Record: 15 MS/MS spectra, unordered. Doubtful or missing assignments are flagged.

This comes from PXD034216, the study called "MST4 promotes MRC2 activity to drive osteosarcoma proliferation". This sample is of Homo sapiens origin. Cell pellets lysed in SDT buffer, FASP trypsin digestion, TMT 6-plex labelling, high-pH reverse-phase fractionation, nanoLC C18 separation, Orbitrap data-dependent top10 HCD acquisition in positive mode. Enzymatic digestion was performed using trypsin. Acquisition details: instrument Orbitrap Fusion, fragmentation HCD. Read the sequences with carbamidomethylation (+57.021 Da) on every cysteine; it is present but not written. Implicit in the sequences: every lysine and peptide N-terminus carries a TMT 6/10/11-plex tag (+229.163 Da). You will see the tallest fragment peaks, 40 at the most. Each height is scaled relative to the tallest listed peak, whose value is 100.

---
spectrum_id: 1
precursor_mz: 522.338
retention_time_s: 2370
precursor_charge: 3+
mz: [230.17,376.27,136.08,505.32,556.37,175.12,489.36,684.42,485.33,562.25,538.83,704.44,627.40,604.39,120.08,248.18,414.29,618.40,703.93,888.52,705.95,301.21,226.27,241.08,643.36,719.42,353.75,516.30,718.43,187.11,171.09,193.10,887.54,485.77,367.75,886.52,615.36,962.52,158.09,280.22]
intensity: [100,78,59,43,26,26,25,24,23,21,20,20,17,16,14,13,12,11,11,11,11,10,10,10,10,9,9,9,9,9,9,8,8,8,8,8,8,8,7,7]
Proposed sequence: KFINDIK
Certainty: 0.98
Theoretical neutral mass: 1563.9957 Da
Matched intensity: 36%
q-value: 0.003
Protein: Chaperone Ric-8B (RIC8B, Q9NVN3)
Species: Homo sapiens
Labelled peaks:
ion	m/z
y1	376.27
y2	489.36
y3	604.39
y4	718.43
b2++	367.75
b5++	538.83
imm F	120.08
intact tag	230.17

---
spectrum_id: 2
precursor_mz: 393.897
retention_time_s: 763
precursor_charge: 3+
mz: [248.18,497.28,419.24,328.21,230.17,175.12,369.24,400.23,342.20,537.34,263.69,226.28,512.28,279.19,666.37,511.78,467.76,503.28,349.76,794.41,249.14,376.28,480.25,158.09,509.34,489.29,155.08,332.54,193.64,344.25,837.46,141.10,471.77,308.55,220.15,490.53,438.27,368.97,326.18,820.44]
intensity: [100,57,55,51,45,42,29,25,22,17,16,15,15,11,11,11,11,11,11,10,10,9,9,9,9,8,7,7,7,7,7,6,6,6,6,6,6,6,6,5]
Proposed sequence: RPAEPGPAR
Certainty: 0.99
Theoretical neutral mass: 1178.6723 Da
Matched intensity: 51%
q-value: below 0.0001
Protein: Prolyl 3-hydroxylase OGFOD1 (OGFOD1, Q8N543)
Species: Homo sapiens
Labelled peaks:
ion	m/z
y1	175.12
y4	400.23
y5	497.28
y5++	249.14
y8	794.41
b1++	193.64
b4++	342.20
b6++	419.24
b7++	467.76
b8++	503.28
y1-NH3	158.09
y3-NH3	326.18
y5-NH3	480.25
b3-NH3	537.34
b4-NH3	666.37
b6-NH3	820.44
internal PG	155.08
intact tag	230.17

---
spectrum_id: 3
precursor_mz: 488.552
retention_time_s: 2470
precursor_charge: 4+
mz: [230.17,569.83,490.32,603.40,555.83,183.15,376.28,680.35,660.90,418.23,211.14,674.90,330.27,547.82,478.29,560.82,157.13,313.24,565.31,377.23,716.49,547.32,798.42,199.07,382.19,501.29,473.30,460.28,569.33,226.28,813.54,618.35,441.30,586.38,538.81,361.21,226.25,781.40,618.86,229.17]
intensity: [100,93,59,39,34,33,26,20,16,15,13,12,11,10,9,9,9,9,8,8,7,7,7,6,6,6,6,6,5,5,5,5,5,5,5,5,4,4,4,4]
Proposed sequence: FTSDTKPIINK
Certainty: 0.99
Theoretical neutral mass: 1950.1758 Da
Matched intensity: 72%
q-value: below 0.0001
Protein: Nuclear pore complex protein Nup93 (NUP93, Q8N1F7)
Species: Homo sapiens
Labelled peaks:
ion	m/z
y1	376.28
y2	490.32
y3	603.40
y4	716.49
y5	813.54
b2	478.29
b3	565.31
b4	680.35
b5	781.40
b6++	569.83
b7++	618.35
b8++	674.90
y2-NH3	473.30
y3-NH3	586.38
b2-H2O	460.28
b6-H2O++	560.82
internal PI-CO	183.15
internal PI	211.14
intact tag	230.17

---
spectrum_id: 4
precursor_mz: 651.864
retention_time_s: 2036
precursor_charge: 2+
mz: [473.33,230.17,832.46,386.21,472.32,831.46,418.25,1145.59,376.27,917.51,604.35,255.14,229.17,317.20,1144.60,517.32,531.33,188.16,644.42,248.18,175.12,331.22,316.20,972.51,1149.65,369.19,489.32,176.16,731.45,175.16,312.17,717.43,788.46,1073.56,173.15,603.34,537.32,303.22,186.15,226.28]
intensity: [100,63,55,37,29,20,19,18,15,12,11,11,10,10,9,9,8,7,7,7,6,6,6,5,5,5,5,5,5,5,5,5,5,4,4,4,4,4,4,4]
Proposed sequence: TSLLSADGGPR
Certainty: 0.99
Theoretical neutral mass: 1301.7142 Da
Matched intensity: 35%
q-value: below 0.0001
Protein: Suppressor APC domain-containing protein 2 (SAPCD2, Q86UD0)
Species: Homo sapiens
Labelled peaks:
ion	m/z
y1	175.12
y4	386.21
y10	972.51
b1	331.22
b2	418.25
b3	531.33
b4	644.42
b5	731.45
b7	917.51
y2-NH3	255.14
y3-NH3	312.17
y4-NH3	369.19
a1	303.22
intact tag	230.17

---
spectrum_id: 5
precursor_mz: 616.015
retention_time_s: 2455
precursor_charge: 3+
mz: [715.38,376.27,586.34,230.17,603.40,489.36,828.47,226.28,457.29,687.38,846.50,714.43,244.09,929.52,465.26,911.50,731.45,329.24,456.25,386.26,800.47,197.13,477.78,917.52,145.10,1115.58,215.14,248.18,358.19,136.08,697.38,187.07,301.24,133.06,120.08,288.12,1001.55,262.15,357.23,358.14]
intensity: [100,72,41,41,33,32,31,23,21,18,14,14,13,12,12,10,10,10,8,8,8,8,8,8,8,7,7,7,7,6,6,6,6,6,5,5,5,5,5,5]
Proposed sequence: VGAEELTADQNLK
Certainty: 0.99
Theoretical neutral mass: 1845.0249 Da
Matched intensity: 81%
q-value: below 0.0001
Protein: Ribosomal RNA processing protein 1 homolog A (RRP1, P56182)
Species: Homo sapiens
Labelled peaks:
ion	m/z
y1	376.27
y2	489.36
y3	603.40
y4	731.45
y6	917.52
b1	329.24
b2	386.26
b3	457.29
b4	586.34
b5	715.38
b6	828.47
b7	929.52
b9	1115.58
y4-NH3	714.43
y7-NH3	1001.55
b7-H2O	911.50
a1	301.24
a5	687.38
a6	800.47
internal AD	187.07
internal LT-H2O	197.13
internal LT	215.14
internal DQ	244.09
internal TAD	288.12
intact tag	230.17

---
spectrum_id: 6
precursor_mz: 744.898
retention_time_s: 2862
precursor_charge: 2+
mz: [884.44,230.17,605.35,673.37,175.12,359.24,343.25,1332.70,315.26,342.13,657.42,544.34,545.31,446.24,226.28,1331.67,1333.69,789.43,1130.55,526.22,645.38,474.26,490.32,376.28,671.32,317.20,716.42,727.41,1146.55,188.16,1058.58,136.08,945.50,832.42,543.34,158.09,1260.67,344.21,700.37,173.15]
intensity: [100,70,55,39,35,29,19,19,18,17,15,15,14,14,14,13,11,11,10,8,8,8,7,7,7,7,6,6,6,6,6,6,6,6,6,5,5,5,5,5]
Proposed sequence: IFDPSPEDIAR
Certainty: 0.99
Theoretical neutral mass: 1487.7823 Da
Matched intensity: 61%
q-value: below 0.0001
Protein: GTP-binding protein 8 (GTPBP8, Q8N3Z3)
Species: Homo sapiens
Labelled peaks:
ion	m/z
y1	175.12
y3	359.24
y4	474.26
y6	700.37
y8	884.44
y10	1146.55
b1	343.25
b2	490.32
b3	605.35
b5	789.43
b8	1130.55
y1-NH3	158.09
a1	315.26
internal PED	342.13
intact tag	230.17

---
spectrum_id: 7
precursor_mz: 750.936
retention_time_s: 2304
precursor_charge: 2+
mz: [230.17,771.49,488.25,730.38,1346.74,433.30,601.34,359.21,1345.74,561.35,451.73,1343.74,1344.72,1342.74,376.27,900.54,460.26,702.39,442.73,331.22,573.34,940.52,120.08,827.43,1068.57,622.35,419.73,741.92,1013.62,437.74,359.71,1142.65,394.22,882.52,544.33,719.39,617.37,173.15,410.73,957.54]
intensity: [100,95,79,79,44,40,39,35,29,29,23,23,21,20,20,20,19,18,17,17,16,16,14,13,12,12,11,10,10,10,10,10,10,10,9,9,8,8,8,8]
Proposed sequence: EEIEPLQGK
Certainty: 0.99
Theoretical neutral mass: 1499.8601 Da
Matched intensity: 71%
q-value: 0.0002
Protein: Dystonin (DST, Q03001)
Species: Homo sapiens
Labelled peaks:
ion	m/z
y1	376.27
y2	433.30
y3	561.35
y5	771.49
y6	900.54
y7	1013.62
y8	1142.65
b1	359.21
b2	488.25
b3	601.34
b4	730.38
b5	827.43
b6	940.52
b7	1068.57
y3-NH3	544.33
y6-H2O	882.52
a1	331.22
a2	460.26
a3	573.34
a4	702.39
p-H2O++	741.92
intact tag	230.17

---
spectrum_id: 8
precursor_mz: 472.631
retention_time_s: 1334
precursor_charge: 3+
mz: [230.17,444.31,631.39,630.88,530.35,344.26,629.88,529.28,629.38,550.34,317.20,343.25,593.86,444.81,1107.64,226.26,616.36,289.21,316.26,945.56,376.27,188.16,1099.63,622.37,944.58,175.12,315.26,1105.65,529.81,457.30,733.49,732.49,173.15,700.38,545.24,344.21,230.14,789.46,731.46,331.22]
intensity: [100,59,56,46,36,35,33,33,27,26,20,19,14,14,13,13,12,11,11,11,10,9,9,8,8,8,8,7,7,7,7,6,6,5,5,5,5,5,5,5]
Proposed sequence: SPDKPGK
Certainty: 0.90
Theoretical neutral mass: 1414.8752 Da
Matched intensity: 41%
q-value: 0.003
Labelled peaks:
ion	m/z
y1	376.27
y3	530.35
y4++	444.31
y6++	550.34
b1	317.20
b3	529.28
a1	289.21
intact tag	230.17

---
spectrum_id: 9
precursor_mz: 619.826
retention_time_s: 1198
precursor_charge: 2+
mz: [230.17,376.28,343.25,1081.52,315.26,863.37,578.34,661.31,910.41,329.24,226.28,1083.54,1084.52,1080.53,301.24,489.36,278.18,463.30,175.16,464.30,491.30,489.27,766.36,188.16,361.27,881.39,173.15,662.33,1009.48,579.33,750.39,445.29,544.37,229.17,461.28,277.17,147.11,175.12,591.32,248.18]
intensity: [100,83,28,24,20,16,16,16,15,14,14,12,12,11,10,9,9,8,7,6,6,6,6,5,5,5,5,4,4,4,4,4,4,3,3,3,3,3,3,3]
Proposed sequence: VCGDSDK
Certainty: 0.98
Theoretical neutral mass: 1237.6378 Da
Matched intensity: 57%
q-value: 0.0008
Protein: T-complex protein 1 subunit zeta (CCT6A, P40227)
Species: Homo sapiens
Labelled peaks:
ion	m/z
y1	376.28
y2	491.30
y3	578.34
y5	750.39
y6	910.41
b1	329.24
b2	489.27
b4	661.31
b6	863.37
a1	301.24
a2	461.28
intact tag	230.17

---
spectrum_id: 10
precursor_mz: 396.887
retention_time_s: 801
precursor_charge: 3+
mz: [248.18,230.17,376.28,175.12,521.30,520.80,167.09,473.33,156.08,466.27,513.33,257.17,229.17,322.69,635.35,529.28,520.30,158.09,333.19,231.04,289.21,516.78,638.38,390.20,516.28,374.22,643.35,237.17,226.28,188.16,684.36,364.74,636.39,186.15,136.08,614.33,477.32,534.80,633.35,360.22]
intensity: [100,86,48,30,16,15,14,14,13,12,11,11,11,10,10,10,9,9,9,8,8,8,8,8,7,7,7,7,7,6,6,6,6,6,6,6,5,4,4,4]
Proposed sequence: CRPNVTGR
Certainty: 0.90
Theoretical neutral mass: 1187.6396 Da
Matched intensity: 28%
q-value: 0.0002
Protein: Laminin subunit alpha-5 (LAMA5, O15230)
Species: Homo sapiens
Labelled peaks:
ion	m/z
y1	175.12
y3	333.19
b1	390.20
b3	643.35
y1-NH3	158.09
b2-NH3	529.28
intact tag	230.17

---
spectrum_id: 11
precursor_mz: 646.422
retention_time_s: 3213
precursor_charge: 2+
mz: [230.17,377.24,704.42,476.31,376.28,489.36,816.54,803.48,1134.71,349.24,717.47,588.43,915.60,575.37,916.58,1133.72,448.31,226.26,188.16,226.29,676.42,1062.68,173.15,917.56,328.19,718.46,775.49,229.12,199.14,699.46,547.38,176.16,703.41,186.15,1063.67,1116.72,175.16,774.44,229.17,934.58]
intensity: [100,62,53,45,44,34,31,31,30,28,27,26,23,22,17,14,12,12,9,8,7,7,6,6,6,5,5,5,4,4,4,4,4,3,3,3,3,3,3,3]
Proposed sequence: FLDVVLK
Certainty: 0.80
Labelled peaks:
ion	m/z
y1	376.28
y2	489.36
y3	588.43
y6	915.60
b1	377.24
b4	704.42
b5	803.48
b6	916.58
a1	349.24
a4	676.42
a5	775.49
internal VV	199.14
internal LD	229.12
internal LDV	328.19
intact tag	230.17

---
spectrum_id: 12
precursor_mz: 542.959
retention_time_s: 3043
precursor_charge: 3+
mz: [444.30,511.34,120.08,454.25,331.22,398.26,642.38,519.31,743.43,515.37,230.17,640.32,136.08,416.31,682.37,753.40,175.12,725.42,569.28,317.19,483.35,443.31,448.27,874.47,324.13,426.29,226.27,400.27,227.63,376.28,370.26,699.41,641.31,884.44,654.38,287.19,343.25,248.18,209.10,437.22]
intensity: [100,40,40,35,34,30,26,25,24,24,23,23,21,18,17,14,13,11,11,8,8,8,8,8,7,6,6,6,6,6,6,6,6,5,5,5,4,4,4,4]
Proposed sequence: PAIMTMLADHAAR
Certainty: 0.99
Theoretical neutral mass: 1625.8585 Da
Matched intensity: 47%
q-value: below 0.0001
Protein: Exportin-1 (XPO1, O14980)
Species: Homo sapiens
Labelled peaks:
ion	m/z
y1	175.12
y3	317.19
y4	454.25
y4++	227.63
y5	569.28
y6	640.32
y7	753.40
y8	884.44
b2	398.26
b3	511.34
b4	642.38
b5	743.43
b6	874.47
y4-NH3	437.22
b5-H2O	725.42
a2	370.26
a3	483.35
internal HA	209.10
internal ADH	324.13
intact tag	230.17

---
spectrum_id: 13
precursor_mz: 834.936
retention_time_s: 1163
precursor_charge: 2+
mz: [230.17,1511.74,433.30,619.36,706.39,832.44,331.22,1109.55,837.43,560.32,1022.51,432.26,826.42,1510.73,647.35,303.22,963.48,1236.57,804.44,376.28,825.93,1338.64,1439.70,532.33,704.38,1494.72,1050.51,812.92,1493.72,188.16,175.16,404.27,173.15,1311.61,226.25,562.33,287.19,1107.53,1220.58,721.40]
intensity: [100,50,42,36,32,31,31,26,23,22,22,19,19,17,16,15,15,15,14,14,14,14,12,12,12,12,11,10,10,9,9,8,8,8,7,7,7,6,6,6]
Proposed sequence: TTQSGQMSGEGK
Certainty: 0.99
Theoretical neutral mass: 1667.8554 Da
Matched intensity: 78%
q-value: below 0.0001
Protein: Cleavage and polyadenylation specificity factor subunit 6 (CPSF6, Q16630)
Species: Homo sapiens
Labelled peaks:
ion	m/z
y1	376.28
y2	433.30
y3	562.33
y4	619.36
y5	706.39
y6	837.43
y8	1022.51
y9	1109.55
y11	1338.64
b1	331.22
b2	432.26
b3	560.32
b4	647.35
b5	704.38
b6	832.44
b7	963.48
b8	1050.51
b9	1107.53
b10	1236.57
y10-NH3	1220.58
a1	303.22
a2	404.27
a3	532.33
a6	804.44
p-H2O++	825.93
p-NH3++	826.42
intact tag	230.17

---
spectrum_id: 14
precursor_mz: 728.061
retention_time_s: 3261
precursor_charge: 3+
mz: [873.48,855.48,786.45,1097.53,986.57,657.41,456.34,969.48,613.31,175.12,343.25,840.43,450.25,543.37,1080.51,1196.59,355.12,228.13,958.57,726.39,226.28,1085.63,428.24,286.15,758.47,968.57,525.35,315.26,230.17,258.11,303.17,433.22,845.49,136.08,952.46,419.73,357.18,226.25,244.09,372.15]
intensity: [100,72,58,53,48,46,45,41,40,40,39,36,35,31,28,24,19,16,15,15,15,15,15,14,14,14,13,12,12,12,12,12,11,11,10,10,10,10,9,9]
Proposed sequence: ILSNESLVQENLYFQR
Certainty: 0.99
Theoretical neutral mass: 2181.1633 Da
Matched intensity: 91%
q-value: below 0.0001
Protein: Protein-arginine deiminase type-2 (PADI2, Q9Y2J8)
Species: Homo sapiens
Labelled peaks:
ion	m/z
y1	175.12
y2	303.17
y3	450.25
y4	613.31
y5	726.39
y6	840.43
y7	969.48
y8	1097.53
y9	1196.59
b1	343.25
b2	456.34
b3	543.37
b4	657.41
b5	786.45
b6	873.48
b7	986.57
b8	1085.63
y2-NH3	286.15
y3-NH3	433.22
y8-NH3	1080.51
b3-H2O	525.35
b6-H2O	855.48
b7-H2O	968.57
a1	315.26
a6	845.49
a7	958.57
internal VQ	228.13
internal NE	244.09
internal QE	258.11
internal VQE	357.18
internal QEN	372.15
imm Y	136.08
intact tag	230.17

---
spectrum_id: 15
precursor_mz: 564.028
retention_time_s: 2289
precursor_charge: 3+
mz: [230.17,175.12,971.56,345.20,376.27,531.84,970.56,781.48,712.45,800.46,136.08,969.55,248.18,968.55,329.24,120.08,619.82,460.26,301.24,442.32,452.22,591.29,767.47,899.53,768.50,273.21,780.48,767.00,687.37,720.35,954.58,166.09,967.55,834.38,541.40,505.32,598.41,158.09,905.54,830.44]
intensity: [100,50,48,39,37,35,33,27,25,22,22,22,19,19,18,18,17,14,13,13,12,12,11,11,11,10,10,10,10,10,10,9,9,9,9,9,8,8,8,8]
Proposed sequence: AEDSVLLKK
Certainty: 0.60
Labelled peaks:
ion	m/z
y1	376.27
a1	273.21
intact tag	230.17